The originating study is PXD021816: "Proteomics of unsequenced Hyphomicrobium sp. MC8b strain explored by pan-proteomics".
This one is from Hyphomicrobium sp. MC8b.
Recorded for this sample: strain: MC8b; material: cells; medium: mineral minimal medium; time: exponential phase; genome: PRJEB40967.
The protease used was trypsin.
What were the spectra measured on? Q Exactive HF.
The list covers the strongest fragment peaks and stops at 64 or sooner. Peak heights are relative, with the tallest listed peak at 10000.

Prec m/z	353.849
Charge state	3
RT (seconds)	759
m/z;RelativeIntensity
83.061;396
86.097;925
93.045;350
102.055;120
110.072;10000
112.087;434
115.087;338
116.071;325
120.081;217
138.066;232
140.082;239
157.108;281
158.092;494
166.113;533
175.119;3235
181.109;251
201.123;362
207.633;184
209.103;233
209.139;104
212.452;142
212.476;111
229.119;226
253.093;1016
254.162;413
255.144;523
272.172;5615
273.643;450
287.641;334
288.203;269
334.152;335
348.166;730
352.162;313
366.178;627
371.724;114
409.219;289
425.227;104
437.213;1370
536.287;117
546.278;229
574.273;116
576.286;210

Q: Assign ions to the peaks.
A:
  86.097 L/I immonium
  110.072 H immonium
  112.087 R-NH3 immonium
  157.108 y1-H2O+
  158.092 y1-NH3+
  175.119 y1+
  181.109 int AH-CO
  201.123 int DL-CO
  209.103 int AH
  229.119 int DL
  253.093 b2+
  254.162 y2-H2O+
  255.144 y2-NH3+
  272.172 y2+
  287.641 b5++
  348.166 b3-H2O+
  352.162 int HVD
  366.178 b3+
  409.219 a4+
  437.213 b4+
  546.278 a5+
  574.273 b5+

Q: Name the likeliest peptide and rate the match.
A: HDLAHVDPR
Est. probability: 0.99

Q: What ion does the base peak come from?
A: Ion H immonium is the peak at m/z 110.072: the immonium ion of histidine.

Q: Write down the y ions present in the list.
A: y1 and y2.

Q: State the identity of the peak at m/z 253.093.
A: The m/z 253.093 peak is b2+, meaning the first 2 residues (HD), charge 1+.